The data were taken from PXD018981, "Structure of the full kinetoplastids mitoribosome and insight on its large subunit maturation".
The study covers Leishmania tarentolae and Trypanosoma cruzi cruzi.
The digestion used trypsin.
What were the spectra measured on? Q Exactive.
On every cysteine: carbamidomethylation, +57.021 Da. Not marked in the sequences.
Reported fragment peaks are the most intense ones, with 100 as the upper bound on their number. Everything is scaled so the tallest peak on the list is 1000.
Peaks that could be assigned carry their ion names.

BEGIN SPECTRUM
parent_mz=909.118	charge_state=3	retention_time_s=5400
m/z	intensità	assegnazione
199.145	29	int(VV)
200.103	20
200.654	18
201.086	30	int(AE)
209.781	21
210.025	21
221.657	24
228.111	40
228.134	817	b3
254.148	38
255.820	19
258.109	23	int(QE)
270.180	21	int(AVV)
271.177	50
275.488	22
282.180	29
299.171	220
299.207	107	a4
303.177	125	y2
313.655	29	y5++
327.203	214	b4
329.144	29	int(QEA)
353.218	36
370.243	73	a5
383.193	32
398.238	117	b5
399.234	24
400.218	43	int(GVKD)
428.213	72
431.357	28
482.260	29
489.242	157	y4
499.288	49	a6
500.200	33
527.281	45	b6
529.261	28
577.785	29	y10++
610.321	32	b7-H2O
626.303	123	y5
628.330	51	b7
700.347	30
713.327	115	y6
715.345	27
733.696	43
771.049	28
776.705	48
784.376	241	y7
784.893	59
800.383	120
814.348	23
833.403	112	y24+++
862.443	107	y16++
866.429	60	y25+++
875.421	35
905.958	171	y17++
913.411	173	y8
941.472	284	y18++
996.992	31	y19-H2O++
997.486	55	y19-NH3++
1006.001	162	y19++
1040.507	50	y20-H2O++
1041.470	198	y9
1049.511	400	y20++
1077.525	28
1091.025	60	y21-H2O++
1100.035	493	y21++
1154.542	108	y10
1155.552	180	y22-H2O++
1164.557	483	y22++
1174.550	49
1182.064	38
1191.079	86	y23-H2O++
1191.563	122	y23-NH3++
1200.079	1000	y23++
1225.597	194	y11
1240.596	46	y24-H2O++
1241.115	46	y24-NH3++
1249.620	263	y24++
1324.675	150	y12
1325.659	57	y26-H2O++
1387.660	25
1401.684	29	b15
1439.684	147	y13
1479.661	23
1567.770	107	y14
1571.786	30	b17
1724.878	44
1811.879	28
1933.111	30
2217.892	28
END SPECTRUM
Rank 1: GAVVAETSEASGVKDVALQEASHGEQR
Chance of being right: 99%
Runners-up: nothing close
Molecular formula: C112H185N35O44
Intensity explained: 84%
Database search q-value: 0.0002
Species: Trypanosoma cruzi